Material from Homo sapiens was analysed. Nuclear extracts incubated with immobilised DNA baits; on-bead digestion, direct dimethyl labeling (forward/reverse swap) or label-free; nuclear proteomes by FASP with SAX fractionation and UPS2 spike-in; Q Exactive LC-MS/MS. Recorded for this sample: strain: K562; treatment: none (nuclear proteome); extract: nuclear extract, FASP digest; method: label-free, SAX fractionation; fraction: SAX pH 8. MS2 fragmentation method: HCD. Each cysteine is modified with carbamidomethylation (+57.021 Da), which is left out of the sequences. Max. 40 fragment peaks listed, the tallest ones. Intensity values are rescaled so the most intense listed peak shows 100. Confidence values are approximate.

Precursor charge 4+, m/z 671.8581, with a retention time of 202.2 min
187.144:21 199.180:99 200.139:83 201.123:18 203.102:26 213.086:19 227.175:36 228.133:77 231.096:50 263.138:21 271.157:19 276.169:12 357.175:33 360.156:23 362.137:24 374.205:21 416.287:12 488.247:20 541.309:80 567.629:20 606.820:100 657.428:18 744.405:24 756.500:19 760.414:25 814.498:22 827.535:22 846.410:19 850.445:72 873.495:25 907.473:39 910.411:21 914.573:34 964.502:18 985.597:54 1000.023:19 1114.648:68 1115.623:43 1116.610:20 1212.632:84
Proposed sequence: LITEMVALNPDFKPPADYKPPATR
Estimated probability: 90%
Modifications: none
Elemental formula: C123H194N30O35S
Theoretical neutral mass: 2683.4044 Da
Mass error: -0.4 ppm
Share of listed intensity explained: 43%
Protein match: Splicing factor 1 (SF1, Q15637)
Organism: Homo sapiens
Precursor neutral mass: 2683.403 Da
Peak identities:
* 199.180 = a2
* 227.175 = b2
* 271.157 = y5²⁺
* 276.169 = y2
* 360.156 = int(EMV)
* 362.137 = int(TEM)
* 488.247 = int(PDFK)
* 541.309 = y5
* 606.820 = y11²⁺
* 744.405 = y13²⁺
* 850.445 = y15²⁺
* 907.473 = y16²⁺
* 1212.632 = y11
Further peaks fit a co-eluting peptide: NLEASAVIQGLVK, charge 2, m/z 671.39; its peaks: b2 228.133, b3 357.175, y4 416.287, y6 657.428, y7 756.500, y8 827.535, y9 914.573, y11 1114.648